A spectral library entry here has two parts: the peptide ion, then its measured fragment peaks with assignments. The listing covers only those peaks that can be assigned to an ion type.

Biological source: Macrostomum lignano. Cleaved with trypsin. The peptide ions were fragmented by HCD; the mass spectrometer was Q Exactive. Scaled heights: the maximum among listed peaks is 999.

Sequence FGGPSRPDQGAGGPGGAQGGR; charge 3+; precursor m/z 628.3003
101.071; 157 [imm. Q]
120.081; 999 [imm. F]
158.092; 64 [y1-NH3]
175.119; 126 [y1]
177.102; 113 [a2]
186.087; 54 [int GAG]
205.097; 145 [b2]
212.103; 77 [int GGP]
262.119; 58 [b3]
289.161; 81 [y3]
350.180; 662 [b7++]
378.691; 97 [y9++]
400.195; 40 [y4-NH3]
417.220; 97 [y4]
488.258; 87 [y5]
500.236; 42 [b10++]
545.279; 202 [y6]
602.301; 473 [b6]
699.352; 359 [b7]
756.374; 106 [y9]
811.394; 70 [y18++]
813.395; 330 [y10]
839.903; 141 [y19++]
868.414; 251 [y20++]
941.458; 54 [y12]
942.445; 66 [b9]
999.465; 65 [b10]
1042.508; 70 [a11]
1070.505; 76 [b11]
1127.526; 86 [b12]
1156.544; 45 [a13]
1184.544; 158 [b13]
Confidence in the match: 99%

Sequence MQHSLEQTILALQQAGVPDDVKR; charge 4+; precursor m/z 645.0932
101.072; 262 [imm. Q]
102.056; 45 [imm. E]
104.053; 91 [imm. M]
110.072; 105 [imm. H]
129.066; 70 [int AG]
157.134; 119 [int LA-CO]
169.134; 30 [int VP-CO]
173.129; 37 [int SL-CO]
175.119; 217 [y1]
183.113; 33 [int SL-H2O]
185.129; 168 [int LA]
187.144; 98 [int TI-CO]
197.129; 35 [int VP]
199.181; 50 [int IL-CO]
200.103; 43 [int QA]
201.124; 44 [int SL]
214.155; 34 [int LQ-CO]
215.139; 72 [int TI]
225.098; 35 [int HS]
227.176; 50 [int IL]
240.098; 110 [int EQ-H2O]
242.150; 166 [int LQ]
257.125; 142 [int QQ]
258.109; 27 [int EQ]
298.213; 59 [int ILA]
303.215; 29 [y2]
313.187; 76 [int ALQ]
328.114; 50 [int PDD]
328.162; 19 [int QQA]
338.182; 36 [int HSL]
356.193; 46 [y6-H2O++]
365.199; 279 [y6++]
370.208; 59 [int LQQ]
397.165; 75 [b3]
402.282; 130 [y3]
426.271; 36 [int LALQ]
427.182; 28 [int VPDD]
427.698; 24 [b7++]
441.246; 41 [int ALQQ]
467.225; 67 [int HSLE]
469.214; 203 [b8-H2O++]
478.219; 127 [b8++]
484.197; 69 [b4]
517.310; 187 [y4]
525.755; 66 [b9-H2O++]
533.787; 54 [y10-H2O++]
534.279; 38 [y10-NH3++]
534.762; 49 [b9++]
579.272; 47 [b5-H2O]
582.297; 30 [b10-H2O++]
591.303; 34 [b10++]
597.281; 68 [b5]
597.815; 107 [y11-H2O++]
606.820; 44 [y11++]
617.816; 34 [b11-H2O++]
632.337; 75 [y5]
663.360; 56 [y12++]
698.882; 81 [y13++]
712.364; 33 [y6-NH3]
726.324; 132 [b6]
729.390; 999 [y6]
755.424; 106 [y14++]
828.458; 52 [y7]
854.384; 95 [b7]
885.481; 407 [y8]
937.421; 204 [b8-H2O]
955.434; 141 [b8]
956.519; 274 [y9]
1050.502; 45 [b9-H2O]
1067.552; 76 [y10-NH3]
1068.522; 60 [b9]
1084.577; 151 [y10]
1212.632; 32 [y11]
Confidence in the match: 99%

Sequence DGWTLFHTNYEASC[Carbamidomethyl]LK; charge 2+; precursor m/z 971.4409
110.072; 265 [imm. H]
120.081; 120 [imm. F]
129.102; 288 [y1-H2O]
130.086; 236 [y1-NH3]
133.043; 231 [imm. C(cam)]
136.076; 116 [imm. Y]
147.113; 406 [y1]
159.077; 36 [int AS]
159.092; 999 [imm. W]
173.056; 45 [b2]
187.144; 62 [int TL-CO]
215.139; 86 [int TL]
216.098; 47 [int TN]
239.113; 74 [int HT]
242.186; 66 [y2-H2O]
244.108; 57 [int GW]
248.070; 69 [int SC[Carbamidomethyl]]
257.139; 48 [int FH-CO]
260.196; 258 [y2]
270.123; 47 [int WT-H2O]
285.134; 126 [int FH]
288.134; 37 [int WT]
319.107; 46 [int ASC[Carbamidomethyl]]
327.145; 44 [int GWT-H2O]
341.125; 61 [b3-H2O]
345.155; 57 [int GWT]
359.135; 311 [b3]
420.227; 222 [y3]
442.172; 358 [b4-H2O]
460.182; 306 [b4]
499.267; 36 [int TLFH]
507.259; 273 [y4]
545.271; 52 [a5]
555.256; 240 [b5-H2O]
573.265; 91 [b5]
578.296; 250 [y5]
602.771; 79 [y10-H2O++]
611.779; 144 [y10++]
676.307; 48 [y11-H2O++]
685.310; 59 [y11++]
692.341; 37 [a6]
702.324; 47 [b6-H2O]
707.340; 102 [y6]
720.334; 53 [b6]
741.854; 55 [y12++]
792.380; 48 [y13++]
829.399; 55 [a7]
857.392; 118 [b7]
870.401; 105 [y7]
905.410; 54 [y15-NH3++]
913.925; 64 [y15++]
958.446; 73 [b8]
962.435; 79 [precursor-H2O++]
984.445; 168 [y8]
1072.483; 42 [b9]
1085.491; 385 [y9]
1204.551; 82 [y10-H2O]
1205.535; 51 [y10-NH3]
1222.551; 401 [y10]
1235.546; 54 [b10]
1351.607; 39 [y11-H2O]
1364.589; 69 [b11]
1369.619; 261 [y11]
1435.626; 57 [b12]
1482.703; 70 [y12]
1504.650; 53 [b13-H2O]
Confidence in the match: 99%

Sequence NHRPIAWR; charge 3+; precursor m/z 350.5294
110.072; 664 [imm. H]
112.087; 360 [imm. R-NH3]
157.108; 92 [y1-H2O]
158.092; 209 [y1-NH3]
159.091; 249 [imm. W]
175.119; 999 [y1]
196.096; 121 [b3-NH3++]
235.082; 231 [b2-NH3]
252.109; 125 [b2]
312.515; 278 [y7+++]
321.689; 238 [y5++]
344.172; 105 [y2-NH3]
344.854; 146 [precursor-NH3+++]
361.198; 381 [y2]
399.740; 578 [y6++]
432.235; 832 [y3]
468.269; 307 [y7++]
545.319; 213 [y4]
642.372; 433 [y5]
Confidence in the match: 99%

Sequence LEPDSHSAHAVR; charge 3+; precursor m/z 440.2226
102.056; 350 [imm. E]
110.072; 794 [imm. H]
112.087; 109 [imm. R-NH3]
143.118; 140 [int AV-CO]
157.109; 38 [y1-H2O]
158.092; 73 [y1-NH3]
171.113; 32 [int AV]
175.119; 677 [y1]
185.092; 152 [int PD-CO]
197.104; 114 [int SH-CO]
209.103; 32 [int AH]
213.087; 248 [int PD]
215.139; 999 [a2]
225.098; 254 [int SH]
241.645; 104 [y4++]
243.134; 380 [b2]
274.187; 74 [y2]
300.119; 70 [int PDS]
320.680; 32 [y6++]
345.225; 221 [y3]
359.513; 264 [y10+++]
389.210; 216 [y7++]
423.720; 107 [y8-H2O++]
432.725; 384 [y8++]
437.177; 76 [int PDSH]
481.233; 92 [y9-H2O++]
482.284; 197 [y4]
490.240; 321 [y9++]
529.760; 126 [y10-H2O++]
538.766; 590 [y10++]
553.322; 257 [y5]
640.353; 644 [y6]
777.416; 114 [y7]
864.442; 122 [y8]
979.472; 40 [y9]
Confidence in the match: 99%